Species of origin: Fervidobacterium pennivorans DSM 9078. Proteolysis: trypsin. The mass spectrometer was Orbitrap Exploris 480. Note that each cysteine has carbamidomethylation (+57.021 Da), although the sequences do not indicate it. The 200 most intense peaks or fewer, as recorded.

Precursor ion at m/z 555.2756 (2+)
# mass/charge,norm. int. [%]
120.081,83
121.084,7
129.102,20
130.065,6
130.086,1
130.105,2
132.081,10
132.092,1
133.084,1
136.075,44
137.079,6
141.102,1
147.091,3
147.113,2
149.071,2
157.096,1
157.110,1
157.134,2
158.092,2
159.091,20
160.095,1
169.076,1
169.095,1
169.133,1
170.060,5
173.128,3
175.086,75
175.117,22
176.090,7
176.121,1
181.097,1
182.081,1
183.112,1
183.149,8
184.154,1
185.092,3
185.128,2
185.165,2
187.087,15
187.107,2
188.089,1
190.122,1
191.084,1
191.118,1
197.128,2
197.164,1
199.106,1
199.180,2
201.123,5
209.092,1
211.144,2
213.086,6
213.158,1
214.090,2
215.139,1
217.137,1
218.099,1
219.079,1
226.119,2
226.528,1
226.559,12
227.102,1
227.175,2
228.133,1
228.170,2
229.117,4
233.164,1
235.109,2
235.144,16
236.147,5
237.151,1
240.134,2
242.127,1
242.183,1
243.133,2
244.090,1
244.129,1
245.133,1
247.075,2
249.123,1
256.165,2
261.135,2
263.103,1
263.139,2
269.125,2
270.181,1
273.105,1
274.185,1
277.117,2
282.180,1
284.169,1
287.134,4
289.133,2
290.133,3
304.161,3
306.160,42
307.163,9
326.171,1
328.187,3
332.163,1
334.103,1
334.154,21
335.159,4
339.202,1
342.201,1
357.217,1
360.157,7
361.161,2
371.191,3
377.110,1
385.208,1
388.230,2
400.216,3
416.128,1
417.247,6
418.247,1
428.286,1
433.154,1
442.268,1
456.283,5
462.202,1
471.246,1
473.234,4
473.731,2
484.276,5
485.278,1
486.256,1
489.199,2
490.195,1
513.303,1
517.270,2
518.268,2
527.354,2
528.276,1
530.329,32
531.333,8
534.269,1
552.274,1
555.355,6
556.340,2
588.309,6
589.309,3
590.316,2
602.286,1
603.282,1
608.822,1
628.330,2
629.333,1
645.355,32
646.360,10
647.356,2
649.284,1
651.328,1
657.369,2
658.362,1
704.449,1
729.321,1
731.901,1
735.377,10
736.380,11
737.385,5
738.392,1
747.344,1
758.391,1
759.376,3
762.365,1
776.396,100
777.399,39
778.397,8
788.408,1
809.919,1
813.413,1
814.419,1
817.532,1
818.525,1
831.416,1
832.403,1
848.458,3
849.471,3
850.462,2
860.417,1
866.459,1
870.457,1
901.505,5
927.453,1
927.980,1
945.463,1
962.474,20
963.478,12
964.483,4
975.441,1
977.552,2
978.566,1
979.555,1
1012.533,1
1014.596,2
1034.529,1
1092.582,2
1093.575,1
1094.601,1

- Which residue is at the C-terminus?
  The residue is arginine (R).

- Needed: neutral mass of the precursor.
  1108.537 Da, obtained as 2 × (m/z − 1.00728).

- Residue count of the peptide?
  Number of residues: 8.

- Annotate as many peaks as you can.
  175.117: y_1; 304.161: y_2; 417.247: y_3; 530.329: y_4; 645.355: y_5; 776.396: y_6; 962.474: y_7; 334.154: b_2; 158.092: y_1-NH3; 287.134: y_2-NH3; 400.216: y_3-NH3; 513.303: y_4-NH3; 628.330: y_5-NH3; 758.391: y_6-H2O; 759.376: y_6-NH3; 306.160: a_2; 199.180: int LL-CO; 201.123: int DL-CO; 215.139: int LE-CO; 219.079: int MD-CO; 227.175: int LL; 229.117: int DL; 243.133: int LE; 247.075: int MD; 342.201: int DLL; 360.157: int MDL; 433.154: int WMD; 471.246: int DLLE; 120.081: imm F; 159.091: imm W; 121.084: imm F isotope; 160.095: imm W isotope; 176.121: y_1 isotope; 307.163: a_2 isotope; 335.159: b_2 isotope; 361.161: int MDL isotope; 418.247: y_3 isotope; 531.333: y_4 isotope; 629.333: y_5-NH3 isotope; 646.360: y_5 isotope; 777.399: y_6 isotope; 778.397: y_6 2nd isotope; 963.478: y_7 isotope; 964.483: y_7 2nd isotope

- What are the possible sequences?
  FWMDLLER
Assignment confidence: 0.99